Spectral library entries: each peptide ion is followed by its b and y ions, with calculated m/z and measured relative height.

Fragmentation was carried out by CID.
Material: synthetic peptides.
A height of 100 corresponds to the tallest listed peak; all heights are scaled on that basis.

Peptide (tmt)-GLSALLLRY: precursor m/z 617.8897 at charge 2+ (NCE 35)
287.192 12 b1
338.182 4 y2
400.276 12 b2
451.266 5 y3
487.308 9 b3
527.353 100 b8++
558.345 29 b4
564.350 8 y4
671.429 71 b5
677.434 6 y5
748.472 8 y6
784.513 77 b6
835.504 23 y7
897.597 29 b7
948.588 8 y8

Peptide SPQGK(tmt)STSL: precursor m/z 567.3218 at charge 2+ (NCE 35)
185.092 1 b2
219.134 8 y2
313.151 5 b3
320.182 14 y3
364.219 27 b5++
370.172 4 b4
407.214 10 y4
407.735 5 b6++
411.250 1 y6++
458.258 46 b7++
475.279 100 y7++
501.775 36 b8++
523.806 38 y8++
727.430 20 b5
764.472 8 y5
814.462 13 b6
821.493 47 y6
915.510 8 b7
949.552 10 y7

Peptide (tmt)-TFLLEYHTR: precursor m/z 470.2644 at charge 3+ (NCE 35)
175.119 8 y1
207.116 9 y3++
276.167 17 y2
288.648 46 y4++
331.218 4 b1
353.169 14 y5++
409.711 34 y6++
413.226 90 y3
466.253 2 y7++
478.286 26 b2
539.788 4 y8++
567.313 11 b7++
576.289 73 y4
591.370 100 b3
617.837 11 b8++
704.454 46 b4
705.331 71 y5
818.416 13 y6
833.497 38 b5
996.560 6 b6

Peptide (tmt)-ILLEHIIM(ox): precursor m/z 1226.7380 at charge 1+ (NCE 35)
456.338 6 b2
529.280 2 y4
569.422 10 b3
698.465 35 b4
771.407 2 y6
835.524 61 b5
884.491 4 y7
948.608 100 b6
1061.692 99 b7

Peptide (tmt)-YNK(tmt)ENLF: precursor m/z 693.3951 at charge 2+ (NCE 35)
393.234 12 b1
497.282 22 y6++
522.256 27 y4
554.314 27 b5++
610.856 100 b6++
864.534 24 b3
993.577 22 b4

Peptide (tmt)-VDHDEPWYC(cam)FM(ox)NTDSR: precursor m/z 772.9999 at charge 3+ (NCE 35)
262.151 12 y2
291.166 3 b3++
329.239 1 b1
348.679 11 b4++
377.178 5 y3
413.201 17 b5++
444.266 13 b2
461.727 20 b6++
478.226 3 y4
523.705 6 y8++
554.767 24 b7++
581.324 7 b3
592.269 11 y5
605.237 7 y9++
636.298 34 b8++
696.351 24 b4
698.276 4 y10++
716.314 21 b9++
739.304 20 y6
746.803 100 y11++
789.848 6 b10++
811.324 2 y12++
825.394 87 b5
863.366 11 b11++
886.372 26 y7
920.387 5 b12++
922.447 3 b6
937.367 2 y14++
970.911 3 b13++
1028.424 48 b14++
1046.403 42 y8
1071.940 5 b15++
1108.526 8 b7
1209.466 25 y9
1271.589 6 b8
1395.546 3 y10
1431.620 1 b9
1492.598 7 y11

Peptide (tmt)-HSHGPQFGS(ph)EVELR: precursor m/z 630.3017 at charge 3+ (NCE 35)
288.203 29 y2
296.164 2 b3++
324.674 5 b4++
367.229 5 b1
373.201 3 b5++
417.246 9 y3
437.230 31 b6++
454.261 8 b2
508.726 3 y8++
510.764 18 b7++
516.314 10 y4
539.275 12 b8++
572.755 26 y9++
591.320 100 b3
621.282 7 y10++
645.357 10 y5
648.342 18 b4
649.792 16 y11++
687.295 10 b10++
718.322 2 y12++
736.830 7 b11++
745.394 5 b5
761.838 4 y13++
801.351 35 b12++
812.355 5 y6
857.893 7 b13++
869.376 4 y7
873.453 2 b6
1016.445 8 y8
1020.521 1 b7

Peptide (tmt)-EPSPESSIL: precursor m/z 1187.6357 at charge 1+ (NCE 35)
359.213 16 b1
456.266 4 b2
543.298 28 b3
640.350 1 b4
645.345 27 y6
769.393 48 b5
829.430 68 y8
856.425 24 b6
943.457 67 b7
1056.541 100 b8

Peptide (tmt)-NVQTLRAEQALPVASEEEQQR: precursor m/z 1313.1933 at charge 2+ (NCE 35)
431.236 18 y3
443.282 7 b2
560.279 28 y4
571.340 18 b3
672.388 15 b4
689.321 35 y5
727.420 6 b11++
742.871 4 y13++
775.946 5 b12++
785.472 17 b5
818.364 7 y6
825.480 5 b13++
860.999 7 b14++
904.515 3 b15++
905.396 18 y7
920.961 5 y16++
941.573 23 b6
969.036 6 b16++
976.433 18 y8
977.503 14 y17++
1012.610 8 b7
1028.027 9 y18++
1033.558 7 b17++
1075.501 5 y9
1092.056 3 y19++
1098.079 11 b18++
1141.653 100 b8
1162.108 15 b19++
1172.554 94 y10
1226.137 39 b20++
1269.711 21 b9
1285.638 28 y11
1340.748 24 b10
1356.675 21 y12
1453.832 89 b11
1484.734 64 y13
1550.885 2 b12
1613.777 17 y14
1649.954 28 b13
1684.814 48 y15
1720.991 26 b14
1808.023 10 b15
1840.915 3 y16
1937.065 48 b16
1953.999 3 y17

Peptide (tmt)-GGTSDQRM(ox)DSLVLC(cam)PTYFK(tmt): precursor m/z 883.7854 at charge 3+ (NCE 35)
376.276 12 y1
523.344 18 y2
597.275 29 b9++
647.320 100 b5
686.407 12 y3
746.867 12 b12++
803.409 12 b13++
1002.018 82 y14++
1044.539 18 y6
1157.623 12 y7
1456.807 18 y10

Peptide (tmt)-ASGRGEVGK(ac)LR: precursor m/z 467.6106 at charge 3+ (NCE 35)
175.119 19 y1
229.658 10 y3++
258.169 2 y4++
288.203 11 y2
301.207 44 b1
307.703 5 y5++
329.695 8 b5++
372.224 3 y6++
388.239 8 b2
394.217 56 b6++
400.735 5 y7++
443.751 6 b7++
445.261 24 b3
458.309 24 y3
472.262 7 b8++
478.785 3 y8++
507.296 5 y9++
515.330 94 y4
550.812 21 y10++
557.314 97 b9++
601.362 11 b4
613.856 50 b10++
614.398 100 y5
743.441 7 y6
787.426 1 b6
800.462 30 y7
943.516 3 b8
956.564 1 y8
1113.621 3 b9

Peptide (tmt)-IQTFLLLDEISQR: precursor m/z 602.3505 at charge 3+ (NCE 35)
175.119 5 y1
303.178 35 y2
343.254 5 b1
374.185 2 y6++
390.210 100 y3
430.727 15 y7++
471.313 12 b2
487.269 15 y8++
503.294 33 y4
543.811 8 y9++
572.361 10 b3
632.336 20 y5
719.429 15 b4
731.899 5 y12++
747.363 72 y6
832.513 37 b5
860.447 23 y7
945.597 40 b6
973.531 5 y8
1058.681 12 b7
1302.751 5 b9

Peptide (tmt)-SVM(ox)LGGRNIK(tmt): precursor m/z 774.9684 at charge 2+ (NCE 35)
376.276 33 y1
473.771 67 b7++
603.403 100 y3
733.412 33 b5